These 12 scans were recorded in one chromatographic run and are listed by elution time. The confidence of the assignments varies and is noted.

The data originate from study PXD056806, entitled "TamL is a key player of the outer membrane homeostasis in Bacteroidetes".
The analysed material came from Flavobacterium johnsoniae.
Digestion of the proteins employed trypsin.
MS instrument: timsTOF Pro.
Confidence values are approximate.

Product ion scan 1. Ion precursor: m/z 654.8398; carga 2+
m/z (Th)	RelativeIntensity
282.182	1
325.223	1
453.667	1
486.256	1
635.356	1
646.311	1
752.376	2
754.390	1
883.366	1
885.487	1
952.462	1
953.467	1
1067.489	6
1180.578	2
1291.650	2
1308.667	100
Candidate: KLDEAVEVYDK - probable, 90%
Modifications: none
Monoisotopic mass: 1307.6609 Da
Precursor error: +3.2 ppm
Taxon: Flavobacterium johnsoniae
Cleavage: one end was not made by the enzyme
Labelled peaks: b(4) = 486.256, y(6) = 752.376, y(8) = 952.462, y(9) = 1067.489, y(10) = 1180.578, prec = 1308.667

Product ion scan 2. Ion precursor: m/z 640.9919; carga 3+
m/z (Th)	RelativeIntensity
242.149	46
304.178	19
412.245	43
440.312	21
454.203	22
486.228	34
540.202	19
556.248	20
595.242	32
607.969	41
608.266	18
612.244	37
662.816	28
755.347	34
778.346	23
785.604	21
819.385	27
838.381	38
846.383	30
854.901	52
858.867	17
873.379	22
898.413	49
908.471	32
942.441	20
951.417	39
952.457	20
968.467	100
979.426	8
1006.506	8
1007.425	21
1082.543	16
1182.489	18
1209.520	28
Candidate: VIAGAANN[Deamidated]QLADENVHGAR - possible, 40%; or VIAGAANNQ[Deamidated]LADENVHGAR - unlikely, 20%; or VIAGAANNQLADEN[Deamidated]VHGAR - unlikely, 15%
Same sequence; the site is what is uncertain.
Labelled peaks (first sequence): int(IAG) = 242.149, y(18)³⁺ = 607.969, y(12)²⁺ = 662.816, y(14)²⁺ = 755.347, y(16)²⁺ = 819.385, y(17)-NH3²⁺ = 846.383, y(17)²⁺ = 854.901, y(9)-NH3 = 951.417, y(9) = 968.467

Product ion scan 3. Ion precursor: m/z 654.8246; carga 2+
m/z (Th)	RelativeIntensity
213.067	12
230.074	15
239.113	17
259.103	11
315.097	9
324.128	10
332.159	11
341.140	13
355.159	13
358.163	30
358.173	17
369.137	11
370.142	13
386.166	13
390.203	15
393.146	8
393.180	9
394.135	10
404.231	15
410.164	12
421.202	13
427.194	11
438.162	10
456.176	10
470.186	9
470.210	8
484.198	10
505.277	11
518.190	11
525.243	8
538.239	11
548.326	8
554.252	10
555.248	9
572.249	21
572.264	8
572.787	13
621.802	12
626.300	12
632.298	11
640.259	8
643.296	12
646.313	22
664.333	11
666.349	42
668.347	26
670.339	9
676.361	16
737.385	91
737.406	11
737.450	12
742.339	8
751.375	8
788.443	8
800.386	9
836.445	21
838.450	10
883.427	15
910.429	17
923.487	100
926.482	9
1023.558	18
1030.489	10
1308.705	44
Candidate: GN[Deamidated]NVSVAYLENK - likely, 70%; or GNN[Deamidated]VSVAYLENK - unlikely, 15%
Same sequence; the site is what is uncertain.
Labelled peaks (first sequence): a(3) = 259.103, a(4) = 358.173, b(4)-NH3 = 369.137, b(4) = 386.166, y(3) = 390.203, b(5)-NH3 = 456.176, b(6)-H2O = 554.252, b(6)-NH3 = 555.248, b(6) = 572.264, b(7) = 643.296, prec-NH3²⁺ = 646.313, y(5) = 666.349, y(6) = 737.385, y(7) = 836.445, y(8) = 923.487, b(10)-H2O = 1030.489

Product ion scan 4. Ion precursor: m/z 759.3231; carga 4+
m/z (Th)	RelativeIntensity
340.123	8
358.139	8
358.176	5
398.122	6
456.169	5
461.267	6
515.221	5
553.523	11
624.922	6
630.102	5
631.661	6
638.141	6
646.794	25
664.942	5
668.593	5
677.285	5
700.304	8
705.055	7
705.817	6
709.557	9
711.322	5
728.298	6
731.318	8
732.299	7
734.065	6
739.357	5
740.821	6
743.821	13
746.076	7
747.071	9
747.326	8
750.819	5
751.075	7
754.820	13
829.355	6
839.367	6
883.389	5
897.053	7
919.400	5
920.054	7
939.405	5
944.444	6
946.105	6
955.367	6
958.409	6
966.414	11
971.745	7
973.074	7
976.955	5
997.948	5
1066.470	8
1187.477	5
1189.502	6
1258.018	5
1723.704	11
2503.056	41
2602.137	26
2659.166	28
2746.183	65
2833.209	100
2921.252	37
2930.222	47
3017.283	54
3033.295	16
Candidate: NSSSGVEENHDLNMNNPHN[Deamidated]GFYDSNLK - possible, 50%
Labelled peaks: b(4)-H2O = 358.139, y(4) = 461.267, y(11)²⁺ = 646.794, y(6) = 739.357, prec-H2O⁴⁺ = 754.820, y(15)²⁺ = 883.389, y(21) = 2503.056, y(22) = 2602.137, y(23) = 2659.166, y(24) = 2746.183, y(25) = 2833.209

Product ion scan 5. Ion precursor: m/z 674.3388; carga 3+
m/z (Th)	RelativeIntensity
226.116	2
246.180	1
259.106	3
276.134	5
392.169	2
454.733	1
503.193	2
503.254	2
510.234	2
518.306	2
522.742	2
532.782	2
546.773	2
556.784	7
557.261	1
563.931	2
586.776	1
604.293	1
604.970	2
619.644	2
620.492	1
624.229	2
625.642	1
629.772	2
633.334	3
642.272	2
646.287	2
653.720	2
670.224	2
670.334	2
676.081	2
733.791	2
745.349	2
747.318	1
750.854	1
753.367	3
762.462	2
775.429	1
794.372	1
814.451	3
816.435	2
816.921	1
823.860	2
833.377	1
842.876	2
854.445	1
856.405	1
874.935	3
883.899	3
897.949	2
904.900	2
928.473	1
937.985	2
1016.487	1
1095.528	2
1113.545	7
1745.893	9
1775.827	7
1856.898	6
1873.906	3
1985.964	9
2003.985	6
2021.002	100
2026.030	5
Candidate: FQDFNKKPSDYYELVK - probable, 90%
Modifications: none
Monoisotopic mass: 2019.9942 Da
Precursor error: +0.2 ppm
Taxon: Flavobacterium johnsoniae
Cleavage: one end was not made by the enzyme
Labelled peaks: y(2) = 246.180, b(2)-NH3 = 259.106, b(2) = 276.134, b(7)²⁺ = 454.733, b(8)²⁺ = 503.254, int(FNKK) = 518.306, b(9)²⁺ = 546.773, b(10)²⁺ = 604.293, y(15)-H2O²⁺ = 928.473, y(8) = 1016.487, y(9)-H2O = 1095.528, y(9) = 1113.545, y(14) = 1745.893, b(14) = 1775.827, b(15)-H2O = 1856.898, y(15) = 1873.906, prec = 2021.002

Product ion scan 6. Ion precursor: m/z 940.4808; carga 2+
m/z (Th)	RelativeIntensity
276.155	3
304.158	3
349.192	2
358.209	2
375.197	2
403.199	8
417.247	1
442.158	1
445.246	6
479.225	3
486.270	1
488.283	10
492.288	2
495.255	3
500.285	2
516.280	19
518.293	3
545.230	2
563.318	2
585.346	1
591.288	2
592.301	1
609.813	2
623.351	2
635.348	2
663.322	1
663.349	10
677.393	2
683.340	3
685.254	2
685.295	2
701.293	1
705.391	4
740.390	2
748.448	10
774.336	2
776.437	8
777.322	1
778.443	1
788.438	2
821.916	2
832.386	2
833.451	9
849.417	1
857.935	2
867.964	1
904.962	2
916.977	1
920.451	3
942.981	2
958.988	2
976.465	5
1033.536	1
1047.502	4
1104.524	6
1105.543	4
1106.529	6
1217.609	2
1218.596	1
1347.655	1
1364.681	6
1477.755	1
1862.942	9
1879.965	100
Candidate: APAYIFLGAGAENSNKEK - confident, 99%
Modifications: none
Monoisotopic mass: 1878.9476 Da
Precursor error: -0.3 ppm
Taxon: Flavobacterium johnsoniae
Cleavage: one end was not made by the enzyme
Labelled peaks: y(2) = 276.155, b(4) = 403.199, int(PAYI) = 445.246, a(5) = 488.283, int(AYIF) = 495.255, y(4)-H2O = 500.285, b(5) = 516.280, y(4) = 518.293, b(6) = 663.349, int(PAYIFL) = 705.391, b(7) = 776.437, b(8) = 833.451, y(17)²⁺ = 904.962, y(9) = 976.465, y(10) = 1047.502, y(11) = 1104.524, y(12) = 1217.609, y(13)-NH3 = 1347.655, y(13) = 1364.681, y(14) = 1477.755

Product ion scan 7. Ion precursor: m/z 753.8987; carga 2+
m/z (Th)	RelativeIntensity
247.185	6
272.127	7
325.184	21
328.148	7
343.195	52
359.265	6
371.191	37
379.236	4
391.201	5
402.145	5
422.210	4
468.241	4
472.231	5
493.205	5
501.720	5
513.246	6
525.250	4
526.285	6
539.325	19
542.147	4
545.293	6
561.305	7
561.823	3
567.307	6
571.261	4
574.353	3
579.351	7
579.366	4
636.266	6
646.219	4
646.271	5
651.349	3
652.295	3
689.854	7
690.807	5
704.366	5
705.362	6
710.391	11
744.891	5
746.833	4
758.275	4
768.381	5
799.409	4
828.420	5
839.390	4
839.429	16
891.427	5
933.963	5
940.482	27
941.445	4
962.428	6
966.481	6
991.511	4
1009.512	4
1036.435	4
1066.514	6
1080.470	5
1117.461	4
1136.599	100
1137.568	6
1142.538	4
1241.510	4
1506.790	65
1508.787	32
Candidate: VN[Deamidated]GVPVTEMGYLVK - confident, 98%
Modifications: deamidation on N2
Monoisotopic mass: 1505.7800 Da
Precursor error: +1.9 ppm
Labelled peaks: b(3) = 272.127, a(4) = 343.195, y(3) = 359.265, b(4) = 371.191, b(5) = 468.241, b(6) = 567.307, y(5) = 579.351, y(13)²⁺ = 704.366, y(6) = 710.391, prec-H2O²⁺ = 744.891, y(7) = 839.429, y(8) = 940.482, y(10) = 1136.599, prec = 1506.790

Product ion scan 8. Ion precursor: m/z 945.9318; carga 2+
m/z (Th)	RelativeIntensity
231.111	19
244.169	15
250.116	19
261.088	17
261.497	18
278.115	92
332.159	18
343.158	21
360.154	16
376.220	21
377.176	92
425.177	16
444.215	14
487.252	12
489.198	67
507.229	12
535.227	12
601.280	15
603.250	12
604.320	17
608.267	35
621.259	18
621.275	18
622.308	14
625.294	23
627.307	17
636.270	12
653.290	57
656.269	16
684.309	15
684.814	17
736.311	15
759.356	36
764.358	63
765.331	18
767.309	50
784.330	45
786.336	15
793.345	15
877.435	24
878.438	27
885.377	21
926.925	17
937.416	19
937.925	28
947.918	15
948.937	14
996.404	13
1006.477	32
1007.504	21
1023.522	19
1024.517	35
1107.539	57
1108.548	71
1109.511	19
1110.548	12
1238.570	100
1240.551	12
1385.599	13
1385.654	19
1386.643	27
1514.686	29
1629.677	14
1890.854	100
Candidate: YNVEFMTQ[Deamidated]IYNDQPK - probable, 90%; or YNVEFMTQIYN[Deamidated]DQPK - unlikely, 5%
Same sequence; the site is what is uncertain.
Modifications: deamidation on Q8
Monoisotopic mass: 1889.8506 Da
Precursor error: -0.8 ppm
Labelled peaks (first sequence): y(2) = 244.169, a(2) = 250.116, b(2)-NH3 = 261.088, b(2) = 278.115, b(3)-NH3 = 360.154, b(3) = 377.176, y(4) = 487.252, b(4)-NH3 = 489.198, int(VEFM) = 507.229, a(5) = 625.294, b(5)-NH3 = 636.270, b(5) = 653.290, y(11)-H2O²⁺ = 684.309, y(11)-NH3²⁺ = 684.814, y(6) = 764.358, b(6)-NH3 = 767.309, b(6) = 784.330, y(7) = 877.435, y(7)+i = 878.438, b(7) = 885.377, prec-NH3²⁺ = 937.416, prec-NH3²⁺+i = 937.925, b(8)-H2O = 996.404, y(8) = 1006.477, y(9) = 1107.539, y(9)+i = 1108.548, b(9)-H2O = 1109.511, y(10) = 1238.570, y(11) = 1385.654, y(12) = 1514.686, b(13)-H2O = 1629.677, prec = 1890.854

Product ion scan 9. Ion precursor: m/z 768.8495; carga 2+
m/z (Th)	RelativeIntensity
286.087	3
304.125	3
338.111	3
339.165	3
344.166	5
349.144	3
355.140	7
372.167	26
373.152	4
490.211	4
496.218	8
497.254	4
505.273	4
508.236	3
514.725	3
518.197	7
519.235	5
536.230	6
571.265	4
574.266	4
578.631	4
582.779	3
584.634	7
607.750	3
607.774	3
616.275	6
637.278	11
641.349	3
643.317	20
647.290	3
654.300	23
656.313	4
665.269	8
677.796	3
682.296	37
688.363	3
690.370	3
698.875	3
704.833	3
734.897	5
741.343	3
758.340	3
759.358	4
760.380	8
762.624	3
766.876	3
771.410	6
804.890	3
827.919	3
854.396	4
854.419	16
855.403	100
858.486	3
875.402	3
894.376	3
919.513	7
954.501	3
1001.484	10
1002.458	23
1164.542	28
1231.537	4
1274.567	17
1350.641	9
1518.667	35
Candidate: WGQYFPN[Deamidated]FGTYR - confident, 99%
Modifications: deamidation on N7
Monoisotopic mass: 1535.6834 Da
Precursor error: +0.7 ppm
Labelled peaks: a(3) = 344.166, b(3)-NH3 = 355.140, b(3) = 372.167, int(GQYF) = 496.218, b(4)-NH3 = 518.197, y(9)-H2O²⁺ = 574.266, y(5) = 643.317, y(10)²⁺ = 647.290, a(5) = 654.300, b(5)-NH3 = 665.269, b(5) = 682.296, y(6) = 758.340, y(7) = 855.403, b(7) = 894.376, y(8) = 1002.458

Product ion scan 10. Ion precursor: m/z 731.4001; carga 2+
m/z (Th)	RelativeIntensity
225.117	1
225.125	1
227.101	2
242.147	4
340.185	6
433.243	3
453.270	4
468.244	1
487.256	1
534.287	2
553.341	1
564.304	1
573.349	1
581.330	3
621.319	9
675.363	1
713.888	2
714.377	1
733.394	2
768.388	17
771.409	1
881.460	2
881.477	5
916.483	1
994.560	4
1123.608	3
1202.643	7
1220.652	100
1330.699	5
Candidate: IQPELLFSTQGTK - confident, 99%
Modifications: none
Monoisotopic mass: 1460.7875 Da
Precursor error: -1.3 ppm
Taxon: Flavobacterium johnsoniae
Cleavage: one end was not made by the enzyme
Labelled peaks: b(2)-NH3 = 225.125, int(PE) = 227.101, b(2) = 242.147, int(PEL) = 340.185, y(4) = 433.243, int(PELL) = 453.270, b(4) = 468.244, y(5) = 534.287, b(5)-NH3 = 564.304, b(5) = 581.330, y(6) = 621.319, y(7) = 768.388, y(8) = 881.477, y(9) = 994.560, y(10) = 1123.608, y(11)-H2O = 1202.643, y(11) = 1220.652, y(12)-H2O = 1330.699

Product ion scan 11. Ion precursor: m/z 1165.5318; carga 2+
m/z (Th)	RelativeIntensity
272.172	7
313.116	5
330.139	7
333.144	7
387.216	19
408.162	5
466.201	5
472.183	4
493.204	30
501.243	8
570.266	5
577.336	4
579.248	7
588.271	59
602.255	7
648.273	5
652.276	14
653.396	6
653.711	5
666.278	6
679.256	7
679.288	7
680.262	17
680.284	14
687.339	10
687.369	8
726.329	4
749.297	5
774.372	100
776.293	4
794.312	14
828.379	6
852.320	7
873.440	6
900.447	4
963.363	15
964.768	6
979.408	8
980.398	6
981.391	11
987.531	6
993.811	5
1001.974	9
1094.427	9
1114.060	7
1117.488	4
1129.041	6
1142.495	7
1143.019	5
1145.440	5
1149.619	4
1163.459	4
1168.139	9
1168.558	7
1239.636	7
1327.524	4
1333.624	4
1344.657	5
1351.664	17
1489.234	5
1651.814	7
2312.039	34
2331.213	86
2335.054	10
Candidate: SNQYWN[Deamidated]WNSYLVSVSDNPR - likely, 65%; or SNQYWNWN[Deamidated]SYLVSVSDNPR - unlikely, 30%
Same sequence; the site is what is uncertain.
Taxon: Flavobacterium johnsoniae
Labelled peaks (first sequence): y(2) = 272.172, b(3)-NH3 = 313.116, b(3) = 330.139, b(4) = 493.204, y(4) = 501.243, y(5)-H2O = 570.266, y(5) = 588.271, b(5) = 679.288, y(6) = 687.339, y(7) = 774.372, b(6)-H2O = 776.293, b(6) = 794.312, y(8) = 873.440, b(7)-NH3 = 963.363, b(7) = 980.398, b(8) = 1094.427, b(9)-H2O = 1163.459, b(10)-NH3 = 1327.524, y(12)-NH3 = 1333.624

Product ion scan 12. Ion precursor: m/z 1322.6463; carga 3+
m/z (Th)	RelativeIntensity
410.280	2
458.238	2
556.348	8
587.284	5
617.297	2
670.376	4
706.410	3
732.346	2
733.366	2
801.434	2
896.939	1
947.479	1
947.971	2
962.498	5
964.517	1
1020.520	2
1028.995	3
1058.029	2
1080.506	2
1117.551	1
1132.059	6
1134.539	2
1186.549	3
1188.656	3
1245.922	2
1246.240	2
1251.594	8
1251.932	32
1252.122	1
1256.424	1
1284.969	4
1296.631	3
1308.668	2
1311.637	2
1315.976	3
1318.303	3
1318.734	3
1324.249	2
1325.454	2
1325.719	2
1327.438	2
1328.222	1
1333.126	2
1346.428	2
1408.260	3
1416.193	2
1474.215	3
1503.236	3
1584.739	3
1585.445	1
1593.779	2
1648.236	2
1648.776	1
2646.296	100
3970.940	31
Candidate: LVPVFNEYGDTDIQ[Deamidated]IFGYTDNTGKPEYNLTLSGQR - possible, 50%; or LVPVFNEYGDTDIQIFGYTDNTGKPEYNLTLSGQR as its M+1 isotope - unlikely, 25%; or LVPVFNEYGDTDIQIFGYTDNTGKPEYN[Deamidated]LTLSGQR - unlikely, 5%
Labelled peaks (first sequence): b(5) = 556.348, y(16)²⁺ = 896.939, y(17)²⁺ = 947.479, b(8) = 962.498, y(18)²⁺ = 1028.995, b(10) = 1134.539, y(33)³⁺ = 1251.932, y(22)²⁺ = 1252.122, y(23)²⁺ = 1308.668, y(26)²⁺ = 1474.215, y(29)²⁺ = 1648.776